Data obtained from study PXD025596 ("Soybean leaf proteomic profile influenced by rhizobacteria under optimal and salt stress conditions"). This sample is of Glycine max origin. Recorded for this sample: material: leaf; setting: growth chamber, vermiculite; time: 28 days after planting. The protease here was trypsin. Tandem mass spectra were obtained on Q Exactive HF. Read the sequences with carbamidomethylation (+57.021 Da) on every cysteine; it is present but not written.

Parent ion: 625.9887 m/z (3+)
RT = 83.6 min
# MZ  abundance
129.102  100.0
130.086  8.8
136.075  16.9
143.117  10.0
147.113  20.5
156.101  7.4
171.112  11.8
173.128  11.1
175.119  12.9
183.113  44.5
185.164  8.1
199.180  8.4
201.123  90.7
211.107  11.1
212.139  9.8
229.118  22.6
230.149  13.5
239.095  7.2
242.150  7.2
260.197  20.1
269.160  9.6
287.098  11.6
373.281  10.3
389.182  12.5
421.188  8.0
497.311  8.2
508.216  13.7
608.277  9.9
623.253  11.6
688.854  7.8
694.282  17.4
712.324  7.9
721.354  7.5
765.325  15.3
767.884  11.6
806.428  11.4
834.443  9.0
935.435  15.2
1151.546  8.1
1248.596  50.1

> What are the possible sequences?
- EVIGTKPSEECCILLK (prob. 0.99)

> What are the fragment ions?
147.113 y1 +K
260.197 y2 +L
373.281 y3 +L
806.428 y6 +CCI
1151.546 y9 +SEE
1248.596 y10 +P
688.854 y11²⁺ +K
767.884 y13²⁺ +GT
229.118 b2 +EV
129.102 y1-H2O
130.086 y1-NH3
211.107 b2-H2O
201.123 a2

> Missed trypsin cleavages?
No missed cleavages.

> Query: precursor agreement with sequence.
Calculated m/z 625.9900 implies an error of -2.1 ppm.